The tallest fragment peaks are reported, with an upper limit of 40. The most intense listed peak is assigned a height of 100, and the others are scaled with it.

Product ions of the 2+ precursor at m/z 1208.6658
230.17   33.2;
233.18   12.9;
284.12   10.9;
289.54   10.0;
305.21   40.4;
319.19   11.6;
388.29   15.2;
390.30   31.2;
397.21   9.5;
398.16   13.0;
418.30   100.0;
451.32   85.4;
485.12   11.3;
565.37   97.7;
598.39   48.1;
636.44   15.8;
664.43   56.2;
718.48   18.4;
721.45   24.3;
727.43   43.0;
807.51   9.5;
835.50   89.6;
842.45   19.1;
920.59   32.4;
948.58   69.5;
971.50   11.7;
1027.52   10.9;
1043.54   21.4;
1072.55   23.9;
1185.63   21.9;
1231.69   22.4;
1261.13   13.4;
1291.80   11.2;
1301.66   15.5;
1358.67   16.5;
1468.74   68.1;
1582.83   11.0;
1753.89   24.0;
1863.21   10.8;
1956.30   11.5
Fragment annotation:
ion	m/z
internal PAD	284.12
whole tag	305.21
a1	390.30
internal LPAD	397.21
b1	418.30
y1	451.32
b2	565.37
y2	598.39
a3	636.44
b3	664.43
b4	721.45
y3	727.43
a5	807.51
b5	835.50
y4	842.45
a6	920.59
b6	948.58
y5	971.50
y6	1072.55
y7	1185.63
b9	1231.69
y10	1468.74
Proposed peptides:
1. (tmtpro)-LFVGNLPADITEDEFK(tmtpro) (prob. 99%)
Modifications: a TMTpro tag on the N-terminus and a TMTpro tag on K16; Elemental formula: C99[13C]14H176N20[15N]4O33; Mass error: -0.5 ppm; Matched intensity: 77%; Bond coverage: 13 of 15; Protein's organism: Mus musculus; Observed mass: 2415.317 Da; Order taken from the database: P7-D9

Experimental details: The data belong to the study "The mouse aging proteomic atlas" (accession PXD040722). Origin (species): Mus musculus. The sample: strain: C57BL/6J; genotype: wild type; mixed in run: ages 6, 15, 24 and 30 months. Protein cleavage by trypsin. The peptides were measured on Orbitrap Fusion Lumos.